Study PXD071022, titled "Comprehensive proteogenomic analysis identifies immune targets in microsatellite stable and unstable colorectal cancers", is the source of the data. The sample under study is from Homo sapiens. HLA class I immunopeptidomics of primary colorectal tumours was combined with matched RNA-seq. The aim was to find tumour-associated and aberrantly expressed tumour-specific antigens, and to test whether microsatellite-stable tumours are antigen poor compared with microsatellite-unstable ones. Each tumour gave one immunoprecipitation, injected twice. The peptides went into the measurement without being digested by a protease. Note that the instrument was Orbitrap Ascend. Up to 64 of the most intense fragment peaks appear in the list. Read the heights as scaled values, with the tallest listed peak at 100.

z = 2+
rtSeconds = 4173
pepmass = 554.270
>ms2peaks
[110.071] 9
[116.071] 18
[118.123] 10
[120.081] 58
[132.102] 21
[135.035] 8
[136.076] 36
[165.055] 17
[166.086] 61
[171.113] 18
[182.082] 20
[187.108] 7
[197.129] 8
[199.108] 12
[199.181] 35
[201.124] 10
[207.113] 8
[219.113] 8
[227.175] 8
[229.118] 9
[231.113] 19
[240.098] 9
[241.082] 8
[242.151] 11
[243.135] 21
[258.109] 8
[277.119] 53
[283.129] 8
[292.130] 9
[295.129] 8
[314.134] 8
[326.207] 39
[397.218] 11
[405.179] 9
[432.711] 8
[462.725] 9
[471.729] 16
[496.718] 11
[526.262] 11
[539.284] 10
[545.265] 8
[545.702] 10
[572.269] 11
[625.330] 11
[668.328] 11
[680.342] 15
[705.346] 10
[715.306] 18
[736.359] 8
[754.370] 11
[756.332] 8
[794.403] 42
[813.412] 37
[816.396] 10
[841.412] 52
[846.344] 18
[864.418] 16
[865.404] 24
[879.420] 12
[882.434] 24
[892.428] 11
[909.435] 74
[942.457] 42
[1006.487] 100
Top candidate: TPDTRELEF (confidence 99%)
PTMs: none; Molecular formula: C48H74N12O18; Monoisotopic mass: 1106.5244 Da; Cleavages seen: 5 of 8; Source protein: DDB1- and CUL4-associated factor 11 (DCAF11, Q8TEB1); Protein positions: 98-106; Observed mass: 1106.525 Da; Order not shown by the fragments: T4-L7
Interpreted peaks: 120.081 imm F, 166.086 y1, 171.113 a2, 199.108 b2, 243.135 internal-EL, 277.119 y2-H2O, 295.129 y2, 314.134 b3, 462.725 b8-H2O(2+), 471.729 b8(2+), 545.265 p-H2O(2+), 794.403 y6, 813.412 b7, 909.435 y7, 942.457 b8, 1006.487 y8
Apparently also in the isolation window: LLQEVEHQL (2+, m/z 554.80): 132.102 y1, 227.175 b2, 397.218 y3, 526.262 y4, 625.330 y5, 754.370 y6, 882.434 y7